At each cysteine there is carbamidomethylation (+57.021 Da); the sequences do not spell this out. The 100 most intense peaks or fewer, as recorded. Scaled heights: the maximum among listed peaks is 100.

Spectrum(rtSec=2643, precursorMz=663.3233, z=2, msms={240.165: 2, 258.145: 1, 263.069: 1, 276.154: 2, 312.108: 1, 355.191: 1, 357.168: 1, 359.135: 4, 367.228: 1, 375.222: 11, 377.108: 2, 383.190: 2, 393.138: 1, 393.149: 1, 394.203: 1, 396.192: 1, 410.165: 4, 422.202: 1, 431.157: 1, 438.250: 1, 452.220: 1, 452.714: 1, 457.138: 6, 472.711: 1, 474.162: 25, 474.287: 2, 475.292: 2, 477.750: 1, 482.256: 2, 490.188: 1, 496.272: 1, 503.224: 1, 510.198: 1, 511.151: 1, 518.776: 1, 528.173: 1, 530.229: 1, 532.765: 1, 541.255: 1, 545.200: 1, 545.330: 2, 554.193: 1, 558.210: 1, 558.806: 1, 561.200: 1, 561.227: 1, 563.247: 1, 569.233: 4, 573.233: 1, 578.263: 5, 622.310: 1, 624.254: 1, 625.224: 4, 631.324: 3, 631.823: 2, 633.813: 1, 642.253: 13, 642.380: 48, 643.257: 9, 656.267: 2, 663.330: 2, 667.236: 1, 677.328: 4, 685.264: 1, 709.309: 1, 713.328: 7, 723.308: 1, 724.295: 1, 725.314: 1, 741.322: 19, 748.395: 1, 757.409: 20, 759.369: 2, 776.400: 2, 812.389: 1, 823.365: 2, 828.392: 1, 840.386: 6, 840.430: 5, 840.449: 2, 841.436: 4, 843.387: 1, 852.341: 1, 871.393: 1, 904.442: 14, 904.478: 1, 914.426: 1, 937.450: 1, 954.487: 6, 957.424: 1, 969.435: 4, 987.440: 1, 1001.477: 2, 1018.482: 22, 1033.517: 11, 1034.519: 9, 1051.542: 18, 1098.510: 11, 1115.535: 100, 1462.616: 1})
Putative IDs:
  (-17.03)-QVPNM(+15.99)DPAVVEK 99%
PTMs: cyclisation to pyroglutamate on the N-terminus and oxidation on M5
Formula: C57H92N14O20S
Calculated monoisotopic mass: 1324.6333 Da
Bond coverage: 9 of 11
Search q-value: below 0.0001
Source protein: Cytosolic non-specific dipeptidase (cndp1, A0A6P6R0F0)
Neutral mass: 1324.632 Da
Order not shown by the fragments: Q1-V2, E11-K12
Assignments:
ion	m/z
y2-H2O	258.145
internal-M(+15.99)D	263.069
y2	276.154
internal-PNM(+15.99)	359.135
y3	375.222
internal-NM(+15.99)D	377.108
internal-DPAV	383.190
b4	422.202
internal-M(+15.99)DPA	431.157
internal-PNM(+15.99)D	474.162
y4	474.287
internal-PAVVE	496.272
y5	545.330
b5	569.233
precursor-CH4SO++	631.324
precursor-CH4SO++ M+1	631.823
internal-PNM(+15.99)DPA	642.253
y6	642.380
internal-PNM(+15.99)DPA M+1	643.257
b6-NH3	667.236
y7	757.409
y8	904.442
y9-CH4SO	954.487
y9	1018.482
y10-CH4SO	1051.542
y10-NH3	1098.510
y10	1115.535

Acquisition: The enzyme used for digestion was trypsin. Mass spectrometer: timsTOF Pro.